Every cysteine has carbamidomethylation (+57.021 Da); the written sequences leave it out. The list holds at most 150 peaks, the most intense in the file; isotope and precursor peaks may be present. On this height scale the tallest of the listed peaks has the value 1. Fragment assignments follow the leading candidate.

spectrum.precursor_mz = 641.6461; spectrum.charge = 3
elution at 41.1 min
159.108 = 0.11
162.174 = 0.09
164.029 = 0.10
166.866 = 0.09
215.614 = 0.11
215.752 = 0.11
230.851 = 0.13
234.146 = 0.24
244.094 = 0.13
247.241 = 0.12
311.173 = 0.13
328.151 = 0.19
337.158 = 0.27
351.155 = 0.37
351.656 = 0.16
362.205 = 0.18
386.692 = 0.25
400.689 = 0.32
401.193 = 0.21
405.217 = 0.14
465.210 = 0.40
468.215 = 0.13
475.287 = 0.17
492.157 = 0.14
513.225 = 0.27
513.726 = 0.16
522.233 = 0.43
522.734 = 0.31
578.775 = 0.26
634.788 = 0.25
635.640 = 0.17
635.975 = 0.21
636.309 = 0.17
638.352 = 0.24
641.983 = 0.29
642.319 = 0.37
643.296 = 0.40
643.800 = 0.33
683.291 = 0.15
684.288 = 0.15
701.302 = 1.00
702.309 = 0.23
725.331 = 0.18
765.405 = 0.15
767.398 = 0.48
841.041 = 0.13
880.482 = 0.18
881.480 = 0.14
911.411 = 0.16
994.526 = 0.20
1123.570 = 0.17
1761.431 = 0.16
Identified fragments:
- 234.15: y2
- 362.21: y3
- 475.29: y4
- 638.35: y5
- 767.40: y6
- 880.48: y7
- 994.53: y8
- 1123.57: y9
- 701.30: b5
- 351.16: b5++
- 400.69: b6++
- 465.21: b7++
- 522.23: b8++
- 578.78: b9++
- 643.30: b10++
- 683.29: b5-H2O
- 911.41: b7-H2O
- 513.23: b8-H2O++
- 634.79: b10-NH3++
- 635.64: p-H2O+++
- 244.09: int(EN)
- 405.22: int(YIQ)
- 351.66: b5++ 13C
- 401.19: b6++ 13C
- 513.73: b8-H2O++ 13C
- 522.73: b8++ 13C
- 635.98: p-H2O+++ 13C
- 636.31: p-H2O+++ 13C2
- 643.80: b10++ 13C
- 702.31: b5 13C
- 881.48: y7 13C
Top hit: EYRDHVENLEYIQSK (99%)
Calculated monoisotopic mass: 1921.9170 Da
Explained intensity: 71%
Protein: Structural maintenance of chromosomes protein (PBANKA_1108700, A0A509ALR5)
Location: 534-548
Stretches of unproven order: E1-H5, S14-K15

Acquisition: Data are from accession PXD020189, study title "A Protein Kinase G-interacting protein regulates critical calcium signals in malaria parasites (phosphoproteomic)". The sample was obtained from Plasmodium berghei ANKA. Sample details: strain: ANKA. The peptides result from digestion with trypsin. The mass spectrometer used for acquisition was Orbitrap Fusion Lumos.